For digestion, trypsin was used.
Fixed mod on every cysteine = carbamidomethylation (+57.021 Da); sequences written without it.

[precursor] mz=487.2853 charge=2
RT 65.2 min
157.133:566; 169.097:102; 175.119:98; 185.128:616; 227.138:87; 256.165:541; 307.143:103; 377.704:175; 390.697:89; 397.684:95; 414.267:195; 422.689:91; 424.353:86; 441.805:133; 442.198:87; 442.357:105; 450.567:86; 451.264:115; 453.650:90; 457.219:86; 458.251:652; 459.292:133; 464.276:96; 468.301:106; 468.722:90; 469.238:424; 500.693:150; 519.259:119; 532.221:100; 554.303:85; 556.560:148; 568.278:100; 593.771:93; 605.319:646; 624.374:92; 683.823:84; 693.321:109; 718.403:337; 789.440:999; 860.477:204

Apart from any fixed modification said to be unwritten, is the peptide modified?
Negative.

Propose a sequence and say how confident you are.
LAALFPWR
Probability correct: 0.99
Competing matches: none

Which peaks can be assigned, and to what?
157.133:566 [a2]; 169.097:102 [?]; 175.119:98 [y1]; 185.128:616 [b2]; 227.138:87 [?]; 256.165:541 [b3]; 307.143:103 [?]; 377.704:175 [?]; 390.697:89 [?]; 397.684:95 [?]; 414.267:195 [?]; 422.689:91 [?]; 424.353:86 [?]; 441.805:133 [?]; 442.198:87 [?]; 442.357:105 [?]; 450.567:86 [?]; 451.264:115 [?]; 453.650:90 [?]; 457.219:86 [?]; 458.251:652 [y3]; 459.292:133 [?]; 464.276:96 [?]; 468.301:106 [?]; 468.722:90 [?]; 469.238:424 [?]; 500.693:150 [?]; 519.259:119 [?]; 532.221:100 [?]; 554.303:85 [?]; 556.560:148 [?]; 568.278:100 [?]; 593.771:93 [?]; 605.319:646 [y4]; 624.374:92 [?]; 683.823:84 [?]; 693.321:109 [?]; 718.403:337 [y5]; 789.440:999 [y6]; 860.477:204 [y7]